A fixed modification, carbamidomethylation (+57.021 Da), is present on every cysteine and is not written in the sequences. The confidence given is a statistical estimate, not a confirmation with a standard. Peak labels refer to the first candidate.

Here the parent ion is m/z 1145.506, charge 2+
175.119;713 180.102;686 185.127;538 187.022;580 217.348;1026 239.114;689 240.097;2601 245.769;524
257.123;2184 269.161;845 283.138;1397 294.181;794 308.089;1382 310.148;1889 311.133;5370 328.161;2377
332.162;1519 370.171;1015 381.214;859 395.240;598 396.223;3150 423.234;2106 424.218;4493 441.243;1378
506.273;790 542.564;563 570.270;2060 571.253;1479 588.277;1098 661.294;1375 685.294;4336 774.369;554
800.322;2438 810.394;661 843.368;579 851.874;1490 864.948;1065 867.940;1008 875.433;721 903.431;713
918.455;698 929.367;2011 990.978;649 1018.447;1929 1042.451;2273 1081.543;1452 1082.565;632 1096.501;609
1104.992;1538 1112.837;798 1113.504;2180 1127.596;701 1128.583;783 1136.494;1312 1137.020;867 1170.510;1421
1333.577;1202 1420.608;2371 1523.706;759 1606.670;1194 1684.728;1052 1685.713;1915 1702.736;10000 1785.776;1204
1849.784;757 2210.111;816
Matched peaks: y2 (294.181) | y3 (381.214) | y6 (685.294) | y7 (800.322) | y8 (929.367) | y9 (1042.451) | y10 (1170.510) | y11 (1333.577) | y12 (1420.608) | y15 (1702.736) | y15 2+ (851.874) | y16 (1849.784) | b2 (257.123) | b3 (328.161) | b4 (441.243) | b5 (588.277) | y15-H2O (1684.728) | y15-NH3 (1685.713) | y15-NH3 2+ (843.368) | y16-CH4SO (1785.776) | b2-H2O (239.114) | b2-NH3 (240.097) | b3-H2O (310.148) | b3-NH3 (311.133) | b4-H2O (423.234) | b4-NH3 (424.218) | b5-H2O (570.270) | b5-NH3 (571.253) | prec-CH4SO 2+ (1113.504) | prec-H2O 2+ (1136.494) | int(AI) (185.127) | int(PGQ) (283.138) | int(AIM(+15.99)) (332.162) | int(PGQS) (370.171) | int(PGQSYQ) (661.294)
First choice: QQAIM(+15.99)PGQSYQLEDGSCSFK
Confidence: secure, 99%
Elemental formula: C96H148N26O35S2
Share of listed intensity explained: 71%
Backbone bonds with an ion: 13 of 19
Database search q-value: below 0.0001
Organism: Danio rerio
Precursor neutral mass: 2288.997 Da
Order taken from the database: P6-Q8, G15-C17, F19-K20

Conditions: The sample material stems from Danio rerio. Conditions of this sample: material: whole brain homogenate. The protein sample was treated with trypsin for digestion. Recorded on Q Exactive.